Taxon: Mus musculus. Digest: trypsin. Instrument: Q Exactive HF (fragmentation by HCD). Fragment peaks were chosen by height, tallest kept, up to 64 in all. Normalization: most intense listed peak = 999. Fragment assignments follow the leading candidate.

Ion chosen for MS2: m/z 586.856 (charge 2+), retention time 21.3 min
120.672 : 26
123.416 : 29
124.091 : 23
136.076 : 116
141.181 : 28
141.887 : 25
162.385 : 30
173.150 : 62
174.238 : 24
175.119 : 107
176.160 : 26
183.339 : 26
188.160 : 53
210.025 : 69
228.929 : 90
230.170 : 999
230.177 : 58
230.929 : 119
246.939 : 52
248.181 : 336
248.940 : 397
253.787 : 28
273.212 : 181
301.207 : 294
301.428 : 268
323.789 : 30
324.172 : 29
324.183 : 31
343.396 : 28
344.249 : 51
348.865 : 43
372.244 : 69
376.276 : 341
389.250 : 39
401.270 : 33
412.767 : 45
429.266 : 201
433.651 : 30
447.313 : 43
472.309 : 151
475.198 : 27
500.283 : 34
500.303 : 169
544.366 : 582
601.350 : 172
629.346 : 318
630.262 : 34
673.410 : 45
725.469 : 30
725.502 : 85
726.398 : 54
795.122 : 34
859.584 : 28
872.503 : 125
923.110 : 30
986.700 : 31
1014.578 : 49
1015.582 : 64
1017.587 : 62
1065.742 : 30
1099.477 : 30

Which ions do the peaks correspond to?
- 230.170: cleaved tag
- 273.212: a1
- 301.207: b1
- 344.249: a2
- 372.244: b2
- 376.276: y1
- 401.270: a3
- 429.266: b3
- 447.313: y2
- 472.309: a4
- 500.303: b4
- 544.366: y3
- 601.350: a5
- 629.346: b5
- 673.410: y4
- 726.398: b6
- 872.503: y7

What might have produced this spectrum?
[TMT6plex]-AAGAEPAK[TMT6plex] [confident]

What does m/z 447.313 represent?
Ion y2 is the peak at m/z 447.313: the last 2 residues (AK), charge 1+.

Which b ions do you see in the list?
b1, b2, b3, b4, b5 and b6.

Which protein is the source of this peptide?
UBX domain-containing protein 6 (Ubxn6, Q99PL6), residues 420 to 427.